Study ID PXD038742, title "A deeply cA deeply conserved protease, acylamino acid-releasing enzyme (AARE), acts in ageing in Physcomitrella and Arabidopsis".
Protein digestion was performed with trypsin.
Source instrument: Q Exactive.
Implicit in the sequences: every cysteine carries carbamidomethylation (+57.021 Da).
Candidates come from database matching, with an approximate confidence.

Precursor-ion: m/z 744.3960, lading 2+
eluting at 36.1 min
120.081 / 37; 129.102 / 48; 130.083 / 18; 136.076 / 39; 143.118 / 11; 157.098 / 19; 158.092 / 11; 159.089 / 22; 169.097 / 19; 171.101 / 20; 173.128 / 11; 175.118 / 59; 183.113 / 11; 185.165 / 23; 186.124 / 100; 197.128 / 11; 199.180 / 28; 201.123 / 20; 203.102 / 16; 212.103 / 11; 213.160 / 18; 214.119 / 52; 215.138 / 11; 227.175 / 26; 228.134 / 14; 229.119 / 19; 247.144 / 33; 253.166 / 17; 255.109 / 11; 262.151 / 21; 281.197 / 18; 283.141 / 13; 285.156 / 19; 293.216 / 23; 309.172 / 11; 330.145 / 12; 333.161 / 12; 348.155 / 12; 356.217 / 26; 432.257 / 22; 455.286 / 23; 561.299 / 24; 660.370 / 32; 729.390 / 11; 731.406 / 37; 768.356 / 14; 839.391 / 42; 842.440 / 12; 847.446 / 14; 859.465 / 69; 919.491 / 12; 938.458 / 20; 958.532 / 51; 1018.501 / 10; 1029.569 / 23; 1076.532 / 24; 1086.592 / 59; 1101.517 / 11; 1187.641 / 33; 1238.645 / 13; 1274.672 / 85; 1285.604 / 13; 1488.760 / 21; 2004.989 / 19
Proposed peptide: NVSTGAVQAVEGISR [0.99]
Precursor error: +2.3 ppm
Explained intensity: 49%
Backbone bonds with an ion: 12 of 14
Assignments:
120.081 / 37 unknown; 129.102 / 48 unknown; 130.083 / 18 unknown; 136.076 / 39 unknown; 143.118 / 11 unknown; 157.098 / 19 unknown; 158.092 / 11 y1-NH3; 159.089 / 22 unknown; 169.097 / 19 unknown; 171.101 / 20 unknown; 173.128 / 11 int IS-CO; 175.118 / 59 y1; 183.113 / 11 int IS-H2O; 185.165 / 23 unknown; 186.124 / 100 a2; 197.128 / 11 unknown; 199.180 / 28 unknown; 201.123 / 20 int IS; 203.102 / 16 unknown; 212.103 / 11 unknown; 213.160 / 18 unknown; 214.119 / 52 b2; 215.138 / 11 unknown; 227.175 / 26 unknown; 228.134 / 14 int VQ; 229.119 / 19 int VE; 247.144 / 33 unknown; 253.166 / 17 unknown; 255.109 / 11 unknown; 262.151 / 21 y2; 281.197 / 18 unknown; 283.141 / 13 b3-H2O; 285.156 / 19 unknown; 293.216 / 23 unknown; 309.172 / 11 unknown; 330.145 / 12 unknown; 333.161 / 12 unknown; 348.155 / 12 unknown; 356.217 / 26 unknown; 432.257 / 22 y4; 455.286 / 23 unknown; 561.299 / 24 y5; 660.370 / 32 y6; 729.390 / 11 unknown; 731.406 / 37 y7; 768.356 / 14 unknown; 839.391 / 42 unknown; 842.440 / 12 y8-NH3; 847.446 / 14 unknown; 859.465 / 69 y8; 919.491 / 12 unknown; 938.458 / 20 unknown; 958.532 / 51 y9; 1018.501 / 10 unknown; 1029.569 / 23 y10; 1076.532 / 24 unknown; 1086.592 / 59 y11; 1101.517 / 11 unknown; 1187.641 / 33 y12; 1238.645 / 13 unknown; 1274.672 / 85 y13; 1285.604 / 13 unknown; 1488.760 / 21 unknown; 2004.989 / 19 unknown